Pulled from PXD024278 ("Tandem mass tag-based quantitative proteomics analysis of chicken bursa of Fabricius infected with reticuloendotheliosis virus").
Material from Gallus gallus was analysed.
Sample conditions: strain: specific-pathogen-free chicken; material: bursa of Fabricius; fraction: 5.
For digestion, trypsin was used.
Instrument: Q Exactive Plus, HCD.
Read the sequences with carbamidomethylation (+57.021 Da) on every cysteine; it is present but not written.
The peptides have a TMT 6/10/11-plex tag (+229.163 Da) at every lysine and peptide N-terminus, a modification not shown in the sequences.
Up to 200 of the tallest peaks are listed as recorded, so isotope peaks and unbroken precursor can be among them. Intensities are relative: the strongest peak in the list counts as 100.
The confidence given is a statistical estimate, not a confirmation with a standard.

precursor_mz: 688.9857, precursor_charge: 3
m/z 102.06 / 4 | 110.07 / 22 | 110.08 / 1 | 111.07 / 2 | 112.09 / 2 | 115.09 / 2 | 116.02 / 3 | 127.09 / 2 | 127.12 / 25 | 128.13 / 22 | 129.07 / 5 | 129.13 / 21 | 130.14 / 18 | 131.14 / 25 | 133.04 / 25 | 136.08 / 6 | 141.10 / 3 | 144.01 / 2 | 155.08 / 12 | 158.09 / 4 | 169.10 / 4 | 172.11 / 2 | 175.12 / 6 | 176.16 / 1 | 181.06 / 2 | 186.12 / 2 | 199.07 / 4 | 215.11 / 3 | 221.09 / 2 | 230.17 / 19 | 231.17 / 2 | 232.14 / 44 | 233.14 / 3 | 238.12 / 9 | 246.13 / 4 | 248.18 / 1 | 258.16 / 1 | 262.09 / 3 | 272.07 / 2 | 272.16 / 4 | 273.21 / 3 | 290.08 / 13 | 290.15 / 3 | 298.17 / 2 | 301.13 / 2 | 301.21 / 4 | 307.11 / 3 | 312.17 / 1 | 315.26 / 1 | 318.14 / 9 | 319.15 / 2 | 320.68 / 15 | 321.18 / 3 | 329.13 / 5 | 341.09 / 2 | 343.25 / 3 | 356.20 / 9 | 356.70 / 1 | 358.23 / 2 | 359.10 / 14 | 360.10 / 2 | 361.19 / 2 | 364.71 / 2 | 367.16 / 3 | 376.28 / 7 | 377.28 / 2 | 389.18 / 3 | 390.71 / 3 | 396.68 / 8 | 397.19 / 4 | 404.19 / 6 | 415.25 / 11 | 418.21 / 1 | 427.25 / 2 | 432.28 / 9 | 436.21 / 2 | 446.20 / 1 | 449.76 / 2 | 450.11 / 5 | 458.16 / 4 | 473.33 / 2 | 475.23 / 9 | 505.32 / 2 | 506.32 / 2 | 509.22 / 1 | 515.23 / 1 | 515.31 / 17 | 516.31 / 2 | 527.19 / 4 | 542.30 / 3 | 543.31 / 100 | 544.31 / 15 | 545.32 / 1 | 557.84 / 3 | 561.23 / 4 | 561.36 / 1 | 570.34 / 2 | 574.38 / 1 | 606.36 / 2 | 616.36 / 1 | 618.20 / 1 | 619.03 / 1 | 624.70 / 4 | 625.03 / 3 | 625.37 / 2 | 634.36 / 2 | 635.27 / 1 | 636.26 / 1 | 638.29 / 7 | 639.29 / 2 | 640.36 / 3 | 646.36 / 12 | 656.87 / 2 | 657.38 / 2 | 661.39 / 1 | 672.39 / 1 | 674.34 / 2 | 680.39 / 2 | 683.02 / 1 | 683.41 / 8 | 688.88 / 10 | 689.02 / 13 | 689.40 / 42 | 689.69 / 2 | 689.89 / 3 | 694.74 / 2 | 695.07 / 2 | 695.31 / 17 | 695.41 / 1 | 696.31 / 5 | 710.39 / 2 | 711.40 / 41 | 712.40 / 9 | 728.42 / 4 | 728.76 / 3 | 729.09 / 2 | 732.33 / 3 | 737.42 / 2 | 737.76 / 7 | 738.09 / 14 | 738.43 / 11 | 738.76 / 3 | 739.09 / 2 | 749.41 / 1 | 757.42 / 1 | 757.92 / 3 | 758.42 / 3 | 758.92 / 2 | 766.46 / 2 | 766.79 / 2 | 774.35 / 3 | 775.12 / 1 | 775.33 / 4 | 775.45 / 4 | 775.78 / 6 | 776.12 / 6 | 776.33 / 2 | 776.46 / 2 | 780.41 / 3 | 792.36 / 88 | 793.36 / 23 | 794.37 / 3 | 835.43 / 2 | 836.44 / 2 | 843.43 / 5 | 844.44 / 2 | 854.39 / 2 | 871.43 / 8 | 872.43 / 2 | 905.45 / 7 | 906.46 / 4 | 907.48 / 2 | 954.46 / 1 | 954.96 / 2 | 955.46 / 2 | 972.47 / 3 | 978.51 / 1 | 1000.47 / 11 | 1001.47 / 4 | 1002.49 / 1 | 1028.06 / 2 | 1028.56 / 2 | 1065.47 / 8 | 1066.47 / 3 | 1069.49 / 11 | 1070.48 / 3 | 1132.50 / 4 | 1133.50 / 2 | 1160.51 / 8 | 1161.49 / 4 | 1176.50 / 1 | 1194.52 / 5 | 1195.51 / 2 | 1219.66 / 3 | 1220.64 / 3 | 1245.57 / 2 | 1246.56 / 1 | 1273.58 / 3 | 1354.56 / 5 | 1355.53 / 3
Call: AGGQPACECLPGYAGDGR, near certain, 99%
Modified residues: only the fixed ones
Molecular formula: C82[13C]4H134N25[15N]O29S2
Theoretical neutral mass: 2063.9356 Da
Precursor mass error: -0.2 ppm
Bond coverage: 16 of 17
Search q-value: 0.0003
Protein match: Nidogen 2 (NID2, A0A8V0ZB31)
Protein positions: 748-765
Neutral mass: 2063.935 Da
Residues whose order the peaks leave open: G15-D16
Peak labels: 175.12 is y1, 232.14 is y2, 404.19 is y4, 475.23 is y5, 238.12 is y5++, 638.29 is y6, 695.31 is y7, 792.36 is y8, 396.68 is y8++, 905.45 is y9, 1065.47 is y10, 1194.52 is y11, 1354.56 is y12, 301.21 is b1, 358.23 is b2, 415.25 is b3, 543.31 is b4, 640.36 is b5, 711.40 is b6, 871.43 is b7, 1000.47 is b8, 1160.51 is b9, 1273.58 is b10, 158.09 is y1-NH3, 215.11 is y2-NH3, 774.35 is y8-H2O, 775.33 is y8-NH3, 1176.50 is y11-H2O, 854.39 is b7-NH3, 273.21 is a1, 515.31 is a4, 683.41 is a6, 843.43 is a7, 972.47 is a8, 1132.50 is a9, 127.09 is PG-CO internal, 129.07 is AG internal, 141.10 is PA-CO internal, 155.08 is PG internal, 169.10 is PA internal, 221.09 is GY internal, 262.09 is CE-CO internal, 272.07 is CE-H2O internal, 290.08 is CE internal, 318.14 is PGY internal, 329.13 is PAC internal, 389.18 is PGYA internal, 446.20 is PGYAG internal, 450.11 is CEC internal, 561.23 is PGYAGD internal, 618.20 is PACEC internal, 102.06 is imm E, 112.09 is imm R-NH3, 133.04 is imm C(cam), 136.08 is imm Y, 230.17 is cleaved tag, 127.12 is reporter, 128.13 is reporter, 129.13 is reporter, 130.14 is reporter, 131.14 is reporter, 231.17 is cleaved tag isotope, 233.14 is y2 isotope, 319.15 is PGY internal isotope, 397.19 is y8++ isotope, 516.31 is a4 isotope, 544.31 is b4 isotope, 545.32 is b4 2nd isotope, 639.29 is y6 isotope, 696.31 is y7 isotope, 712.40 is b6 isotope, 793.36 is y8 isotope, 794.37 is y8 2nd isotope, 844.44 is a7 isotope, 872.43 is b7 isotope, 1001.47 is b8 isotope, 1066.47 is y10 isotope, 1133.50 is a9 isotope